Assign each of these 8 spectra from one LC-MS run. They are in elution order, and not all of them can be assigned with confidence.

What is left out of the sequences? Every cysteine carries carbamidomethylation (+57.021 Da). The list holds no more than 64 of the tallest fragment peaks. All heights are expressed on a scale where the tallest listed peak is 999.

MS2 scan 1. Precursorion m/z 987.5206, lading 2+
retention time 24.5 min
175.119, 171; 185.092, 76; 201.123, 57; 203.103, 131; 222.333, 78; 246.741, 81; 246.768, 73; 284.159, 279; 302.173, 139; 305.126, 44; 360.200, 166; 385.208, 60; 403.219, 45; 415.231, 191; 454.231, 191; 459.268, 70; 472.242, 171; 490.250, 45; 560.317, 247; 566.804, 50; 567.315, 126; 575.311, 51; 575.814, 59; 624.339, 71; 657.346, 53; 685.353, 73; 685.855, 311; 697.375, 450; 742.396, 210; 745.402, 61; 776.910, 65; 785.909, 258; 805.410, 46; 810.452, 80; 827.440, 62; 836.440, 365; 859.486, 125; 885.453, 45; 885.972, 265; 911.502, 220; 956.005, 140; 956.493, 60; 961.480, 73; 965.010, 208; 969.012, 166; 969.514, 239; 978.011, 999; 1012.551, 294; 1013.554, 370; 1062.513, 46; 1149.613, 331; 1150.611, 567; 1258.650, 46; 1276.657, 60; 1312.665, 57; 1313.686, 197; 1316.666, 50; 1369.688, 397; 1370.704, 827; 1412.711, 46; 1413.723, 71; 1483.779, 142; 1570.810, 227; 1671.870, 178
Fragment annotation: y1 = 175.12, b2-H2O = 185.09, internal TV = 201.12, b2 = 203.10, b3-H2O = 284.16, b3 = 302.17, y3 = 360.20, b4-H2O = 385.21, b4 = 403.22, y4 = 459.27, b5-H2O = 472.24, b5 = 490.25, y5 = 560.32, y10-NH3++ = 566.80, y10++ = 575.31, y10++ M+1 = 575.81, y12++ = 685.35, y12++ M+1 = 685.86, y6 = 697.38, y14-NH3++ = 776.91, b8-H2O = 805.41, y7 = 810.45, y8 = 911.50, prec-NH3++ = 978.01, y9 = 1012.55, y9 M+1 = 1013.55, y10 = 1149.61, y10 M+1 = 1150.61, y11 = 1312.67, y12 = 1369.69, b13 = 1412.71, b13 M+1 = 1413.72
Sequence: TTVTSIGYHTTIHTVNAR at M+2 (99%)
Mods: none
Cleavages seen: 15 of 17
Protein: non-specific serine/threonine protein kinase (PSYICH_LOCUS4557, A0A9P0CR31)
Observed mass: 1973.027 Da (M+2 peak)
Residues the ladder does not order: N16-A17

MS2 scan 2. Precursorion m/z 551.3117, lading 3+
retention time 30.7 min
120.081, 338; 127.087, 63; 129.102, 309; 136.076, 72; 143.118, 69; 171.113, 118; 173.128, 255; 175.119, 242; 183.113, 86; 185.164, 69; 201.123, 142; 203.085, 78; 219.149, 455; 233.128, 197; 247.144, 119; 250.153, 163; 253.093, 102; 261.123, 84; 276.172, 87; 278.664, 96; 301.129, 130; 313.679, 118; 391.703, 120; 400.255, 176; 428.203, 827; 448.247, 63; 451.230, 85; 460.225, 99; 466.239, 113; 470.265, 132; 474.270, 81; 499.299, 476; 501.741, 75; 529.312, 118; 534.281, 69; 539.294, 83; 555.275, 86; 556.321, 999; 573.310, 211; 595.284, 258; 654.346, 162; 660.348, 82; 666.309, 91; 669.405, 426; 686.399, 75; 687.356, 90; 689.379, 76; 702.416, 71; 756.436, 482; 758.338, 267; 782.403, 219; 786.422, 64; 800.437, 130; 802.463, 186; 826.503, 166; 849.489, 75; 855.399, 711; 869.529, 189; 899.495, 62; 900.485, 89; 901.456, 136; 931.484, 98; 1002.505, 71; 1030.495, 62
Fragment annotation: y1 = 175.12, y4++ = 250.15, y5++ = 278.66, b7++ = 391.70, b8++ = 448.25, y4 = 499.30, y5-NH3 = 539.29, b5 = 555.28, y5 = 556.32, b6 = 654.35, y6 = 669.41, b13++ = 689.38, y7 = 756.44, b7 = 782.40, y8 = 869.53
Sequence: APKEEVQLSLGPQVR at M+1 (99%)
Mods: none
Cleavages seen: 9 of 14
Protein: 40S ribosomal protein S14 (PSYICH_LOCUS3002, A0A9P0CHP1)
Observed mass: 1650.913 Da (M+1 peak)
Residues the ladder does not order: A1-E5, P12-Q13

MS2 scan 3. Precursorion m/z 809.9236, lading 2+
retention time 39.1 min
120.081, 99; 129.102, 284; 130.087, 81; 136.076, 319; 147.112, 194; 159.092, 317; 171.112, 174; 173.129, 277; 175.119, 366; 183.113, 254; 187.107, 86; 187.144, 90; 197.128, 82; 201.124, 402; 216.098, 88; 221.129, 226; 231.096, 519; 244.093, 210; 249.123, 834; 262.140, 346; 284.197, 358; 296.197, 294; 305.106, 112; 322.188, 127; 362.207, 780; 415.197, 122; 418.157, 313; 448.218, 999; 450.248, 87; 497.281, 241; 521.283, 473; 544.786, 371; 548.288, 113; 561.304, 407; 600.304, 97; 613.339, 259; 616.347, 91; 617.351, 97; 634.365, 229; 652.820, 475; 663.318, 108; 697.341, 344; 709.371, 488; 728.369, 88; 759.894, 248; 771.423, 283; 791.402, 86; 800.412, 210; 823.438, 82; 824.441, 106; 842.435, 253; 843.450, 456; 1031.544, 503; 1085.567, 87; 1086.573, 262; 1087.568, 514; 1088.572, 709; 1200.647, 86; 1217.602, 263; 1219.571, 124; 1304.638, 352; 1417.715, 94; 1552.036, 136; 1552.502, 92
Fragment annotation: F immonium = 120.08, Y immonium = 136.08, a2 = 173.13, y1 = 175.12, b2-H2O = 183.11, b2 = 201.12, b3-H2O = 296.20, y2 = 322.19, y3 = 450.25, y4 = 521.28, y9++ = 544.79, y10-H2O++ = 600.30, y5-NH3 = 617.35, y5 = 634.37, y11++ = 652.82, y12++ = 709.37, y13++ = 759.89, y6 = 771.42, prec-H2O++ = 800.41, y8 = 1031.54, y9 = 1088.57, y10 = 1217.60, y11 = 1304.64, y12 = 1417.72
Sequence: VTLSEGPYHIAQFR at M+1 (99%)
Mods: none
Cleavages seen: 12 of 13
Protein: Dynamin-like GTPase OPA1, mitochondrial (PSYICH_LOCUS5779, A0A9P0GBF7)
Observed mass: 1617.833 Da (M+1 peak)
Residues the ladder does not order: P7-Y8

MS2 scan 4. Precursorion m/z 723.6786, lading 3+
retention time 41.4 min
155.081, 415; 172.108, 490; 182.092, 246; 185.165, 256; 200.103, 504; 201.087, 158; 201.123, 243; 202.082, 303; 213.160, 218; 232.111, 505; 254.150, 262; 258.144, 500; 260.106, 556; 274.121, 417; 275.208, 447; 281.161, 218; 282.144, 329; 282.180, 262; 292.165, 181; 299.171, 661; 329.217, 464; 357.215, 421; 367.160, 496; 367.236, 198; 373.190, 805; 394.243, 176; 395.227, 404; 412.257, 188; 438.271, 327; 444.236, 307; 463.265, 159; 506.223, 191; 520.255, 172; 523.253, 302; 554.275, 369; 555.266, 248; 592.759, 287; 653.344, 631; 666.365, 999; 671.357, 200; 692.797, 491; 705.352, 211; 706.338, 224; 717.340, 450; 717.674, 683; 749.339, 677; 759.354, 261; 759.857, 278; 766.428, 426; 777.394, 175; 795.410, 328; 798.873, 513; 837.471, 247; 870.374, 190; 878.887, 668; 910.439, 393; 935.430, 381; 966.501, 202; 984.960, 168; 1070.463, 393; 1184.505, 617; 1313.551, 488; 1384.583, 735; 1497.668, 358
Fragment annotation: a2 = 172.11, b2-H2O = 182.09, internal VL-CO = 185.17, b2 = 200.10, internal AE = 201.09, internal VL = 213.16, internal CV-CO = 232.11, internal CV = 260.11, internal LC = 274.12, y2 = 275.21, b3-H2O = 281.16, b3-NH3 = 282.14, internal YK = 292.17, b3 = 299.17, internal VLC = 373.19, b4-H2O = 394.24, b4-NH3 = 395.23, b4 = 412.26, y3 = 438.27, internal PMYK = 520.26, b5-H2O = 554.28, b5-NH3 = 555.27, y9++ = 592.76, b6-H2O = 653.34, y5 = 666.37, b6 = 671.36, y11++ = 692.80, prec-H2O+++ = 717.34, prec-NH3+++ = 717.67, y12++ = 749.34, b7-H2O = 766.43, y6-H2O = 777.39, y6 = 795.41, y13++ = 798.87, b8-H2O = 837.47, y14-NH3++ = 870.37, y14++ = 878.89, y7 = 910.44, y15++ = 935.43, b9-H2O = 966.50, y16++ = 984.96, y8 = 1070.46, y9 = 1184.51, y10 = 1313.55, y11 = 1384.58, y12 = 1497.67
Sequence: QAVLCVLAENCDEPMYKK at M+1 (99%)
Mods: only the fixed ones
Cleavages seen: 14 of 17
Protein: 40S ribosomal protein S12 (PSYICH_LOCUS11156, A0A9P0D6X1)
Observed mass: 2168.014 Da (M+1 peak)
Residues the ladder does not order: Q1-A2, P14-M15

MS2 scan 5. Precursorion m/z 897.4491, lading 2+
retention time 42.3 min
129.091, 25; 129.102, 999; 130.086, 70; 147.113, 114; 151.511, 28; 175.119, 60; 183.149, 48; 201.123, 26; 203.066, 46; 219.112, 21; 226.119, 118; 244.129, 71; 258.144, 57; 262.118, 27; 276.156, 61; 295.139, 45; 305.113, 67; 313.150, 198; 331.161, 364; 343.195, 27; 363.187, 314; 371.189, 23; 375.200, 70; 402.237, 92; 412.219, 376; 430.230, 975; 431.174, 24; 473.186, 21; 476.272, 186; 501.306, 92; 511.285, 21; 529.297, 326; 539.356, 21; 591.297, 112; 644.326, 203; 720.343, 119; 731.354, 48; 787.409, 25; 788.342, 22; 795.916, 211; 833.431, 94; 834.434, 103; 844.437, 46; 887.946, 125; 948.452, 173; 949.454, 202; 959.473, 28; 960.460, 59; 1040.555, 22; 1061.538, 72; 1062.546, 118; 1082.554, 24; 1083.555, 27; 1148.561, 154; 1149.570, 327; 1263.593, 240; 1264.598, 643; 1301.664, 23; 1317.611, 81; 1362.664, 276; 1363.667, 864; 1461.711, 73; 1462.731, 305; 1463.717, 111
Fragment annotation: y1-H2O = 129.10, y1-NH3 = 130.09, y1 = 147.11, internal SI = 201.12, b2 = 203.07, internal DK = 244.13, y2-H2O = 258.14, y2 = 276.16, b3-H2O = 313.15, b3 = 331.16, internal DKV = 343.20, y3 = 363.19, a4 = 402.24, b4-H2O = 412.22, b4 = 430.23, internal DIED = 473.19, y4 = 476.27, a5 = 501.31, b5-H2O = 511.29, b5 = 529.30, y5 = 591.30, b6 = 644.33, y6 = 720.34, b7 = 731.35, y7 = 833.43, y7 M+1 = 834.43, b8 = 844.44, y8 = 948.45, y8 M+1 = 949.45, b9 = 959.47, y9 = 1061.54, y9 M+1 = 1062.55, y10 = 1148.56, y10 M+1 = 1149.57, y11 = 1263.59, y11 M+1 = 1264.60, y12 = 1362.66, y12 M+1 = 1363.67
Sequence: SDKVVDSIDIEDISEK at M+2 (99%)
Mods: none
Cleavages seen: 14 of 15
Protein: CDGSH iron-sulfur domain-containing protein 2 homologue (PSYICH_LOCUS2289, A0A9P0CHN1)
Observed mass: 1792.884 Da (M+2 peak)
Residues the ladder does not order: S1-D2

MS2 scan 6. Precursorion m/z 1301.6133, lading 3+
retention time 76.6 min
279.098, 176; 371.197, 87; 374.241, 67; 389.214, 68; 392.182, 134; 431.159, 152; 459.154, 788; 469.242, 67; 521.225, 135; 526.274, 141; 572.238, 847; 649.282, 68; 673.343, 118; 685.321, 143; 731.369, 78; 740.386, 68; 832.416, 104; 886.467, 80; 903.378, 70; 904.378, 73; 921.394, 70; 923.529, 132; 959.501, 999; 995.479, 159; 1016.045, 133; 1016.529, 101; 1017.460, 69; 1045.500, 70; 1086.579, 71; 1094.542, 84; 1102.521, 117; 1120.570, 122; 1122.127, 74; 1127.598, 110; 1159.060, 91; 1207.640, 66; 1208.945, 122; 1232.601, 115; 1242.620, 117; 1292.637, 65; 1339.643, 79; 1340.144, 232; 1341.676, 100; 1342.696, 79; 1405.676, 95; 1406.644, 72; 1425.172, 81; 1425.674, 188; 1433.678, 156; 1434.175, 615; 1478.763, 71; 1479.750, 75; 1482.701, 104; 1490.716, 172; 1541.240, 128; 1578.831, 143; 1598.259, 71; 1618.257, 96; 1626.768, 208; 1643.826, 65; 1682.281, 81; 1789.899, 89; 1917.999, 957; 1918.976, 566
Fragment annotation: b2 = 279.10, internal LEQ = 371.20, y3 = 389.21, b3 = 392.18, b4 = 521.23, y4 = 526.27, b5 = 649.28, y5 = 673.34, y12-NH3++ = 731.37, y7 = 886.47, b8-H2O = 903.38, b8-NH3 = 904.38, b8 = 921.39, b9-NH3 = 1017.46, y17++ = 1045.50, y18++ = 1102.52, y9 = 1127.60, y19++ = 1159.06, y20++ = 1232.60, y10 = 1242.62, y22++ = 1340.14, y11 = 1341.68, y23++ = 1405.68, y24-H2O++ = 1425.17, y24-NH3++ = 1425.67, y24++ = 1434.18, y12 = 1478.76, y25++ = 1490.72, y26++ = 1541.24, y27++ = 1598.26, y28-NH3++ = 1618.26, y28++ = 1626.77, y29-NH3++ = 1682.28
Sequence: YDLEQGNTIGMSQFLNN(deam)ADFYHVDLQNVFHQNK at M+2 (60%) / YDLEQGNTIGMSQFLN(deam)NADFYHVDLQNVFHQNK at M+2 (25%)
Protein: Uncharacterized protein (PSYICH_LOCUS14928, A0A9P0GMS7)
Observed mass: 3901.818 Da (M+2 peak)

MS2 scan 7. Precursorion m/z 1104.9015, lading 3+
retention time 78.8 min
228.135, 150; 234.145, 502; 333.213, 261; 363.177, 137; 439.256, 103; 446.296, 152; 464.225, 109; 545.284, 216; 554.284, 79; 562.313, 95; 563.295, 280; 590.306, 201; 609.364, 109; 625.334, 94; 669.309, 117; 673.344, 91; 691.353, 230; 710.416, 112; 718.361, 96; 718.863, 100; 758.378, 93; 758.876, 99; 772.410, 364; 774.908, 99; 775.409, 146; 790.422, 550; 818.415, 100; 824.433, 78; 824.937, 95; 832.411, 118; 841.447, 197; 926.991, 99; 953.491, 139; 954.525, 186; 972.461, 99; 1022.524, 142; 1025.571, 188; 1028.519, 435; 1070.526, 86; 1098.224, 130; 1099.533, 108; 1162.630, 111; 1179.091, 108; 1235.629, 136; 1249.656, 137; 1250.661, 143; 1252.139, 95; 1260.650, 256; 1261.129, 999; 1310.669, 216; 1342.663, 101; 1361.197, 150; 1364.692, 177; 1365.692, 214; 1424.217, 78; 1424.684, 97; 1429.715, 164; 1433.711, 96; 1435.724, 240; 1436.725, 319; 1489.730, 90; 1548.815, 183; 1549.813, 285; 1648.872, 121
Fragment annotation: b2 = 228.14, y2 = 234.15, y3 = 333.21, internal PQH = 363.18, internal PLLD = 439.26, y4 = 446.30, internal PQHT = 464.23, internal PLLDD = 554.28, a5 = 562.31, internal PQHTV = 563.30, b5 = 590.31, y5 = 609.36, y11++ = 625.33, internal PLLDDD = 669.31, b6-H2O = 673.34, b6 = 691.35, y6 = 710.42, y13++ = 718.36, y13++ M+1 = 718.86, b14++ = 758.38, b14++ M+1 = 758.88, b7-H2O = 772.41, y14++ = 774.91, y14++ M+1 = 775.41, b7 = 790.42, y15++ = 824.43, y15++ M+1 = 824.94, y7 = 841.45, y8 = 954.53, y9 = 1025.57, prec-NH3+++ = 1098.22, y10 = 1162.63, y11 = 1249.66, y11 M+1 = 1250.66, y23-NH3++ = 1252.14, y23++ = 1260.65, b25-NH3++ = 1342.66, y12 = 1364.69, y12 M+1 = 1365.69, y13 = 1435.72, y13 M+1 = 1436.73, y14 = 1548.82, y14 M+1 = 1549.81
Sequence: LNPQHTVPLLDDDGFVLADSHAIMTYLVSK at M+3 (99%)
Mods: none
Cleavages seen: 19 of 29
Protein: Glutathione S-transferase (PSYICH_LOCUS3508, A0A9P0CEJ0)
Observed mass: 3311.683 Da (M+3 peak)
Residues the ladder does not order: L1-N2, P3-H5, P8-G14, S29-K30

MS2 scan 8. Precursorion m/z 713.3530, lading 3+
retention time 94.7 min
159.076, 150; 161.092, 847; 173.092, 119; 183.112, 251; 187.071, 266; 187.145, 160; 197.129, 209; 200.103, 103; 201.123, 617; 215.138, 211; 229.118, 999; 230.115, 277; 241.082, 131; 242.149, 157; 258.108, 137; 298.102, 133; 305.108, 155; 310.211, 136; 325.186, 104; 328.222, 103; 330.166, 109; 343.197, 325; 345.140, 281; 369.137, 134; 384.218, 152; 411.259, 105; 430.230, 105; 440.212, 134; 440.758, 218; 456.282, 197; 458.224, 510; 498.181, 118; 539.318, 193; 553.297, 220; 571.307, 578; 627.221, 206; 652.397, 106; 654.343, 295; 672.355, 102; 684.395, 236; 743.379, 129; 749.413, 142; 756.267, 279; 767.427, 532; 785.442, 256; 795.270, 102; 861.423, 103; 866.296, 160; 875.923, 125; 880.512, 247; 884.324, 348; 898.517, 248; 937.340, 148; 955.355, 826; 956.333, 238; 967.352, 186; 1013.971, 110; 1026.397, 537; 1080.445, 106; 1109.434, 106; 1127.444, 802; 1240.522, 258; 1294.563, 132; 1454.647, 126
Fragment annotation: internal TG = 159.08, y2 = 161.09, internal TA = 173.09, internal EG = 187.07, internal IT-CO = 187.15, internal IT-H2O = 197.13, internal AQ = 200.10, a2 = 201.12, internal IT = 215.14, b2 = 229.12, internal TGA = 230.12, internal GAL = 242.15, internal QE = 258.11, internal LIT-H2O = 310.21, internal LIT = 328.22, b3 = 330.17, internal TGAL = 343.20, internal DTGA = 345.14, y4 = 369.14, a5 = 430.23, b5-H2O = 440.21, b5 = 458.22, y5 = 498.18, b6-H2O = 553.30, b6 = 571.31, y6 = 627.22, b7 = 684.40, y7 = 756.27, b8-H2O = 767.43, b8 = 785.44, b9-H2O = 880.51, y8 = 884.32, b9 = 898.52, y9-H2O = 937.34, y9 = 955.36, y10 = 1026.40, y11-H2O = 1109.43, y11 = 1127.44, y12 = 1240.52, y14 = 1454.65
Sequence: IDTGALITLLTAAQEEEGEAA with a sodium ion in place of a proton (+21.982 Da) (unlocalised) (90%)
Protein: EF-hand domain-containing protein (PSYICH_LOCUS14767, A0A9P0D530)
Observed mass: 2137.037 Da

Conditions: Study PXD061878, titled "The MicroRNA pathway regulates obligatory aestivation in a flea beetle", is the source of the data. The sample originates from Psylliodes chrysocephalus. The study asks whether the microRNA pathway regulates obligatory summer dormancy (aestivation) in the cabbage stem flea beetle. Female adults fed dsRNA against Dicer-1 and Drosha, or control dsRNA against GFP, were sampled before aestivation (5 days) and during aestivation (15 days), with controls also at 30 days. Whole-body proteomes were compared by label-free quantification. Recorded for this sample: material: whole body, adult females (pool of 4). The protease used was trypsin. How were the spectra acquired? On Q Exactive, using HCD.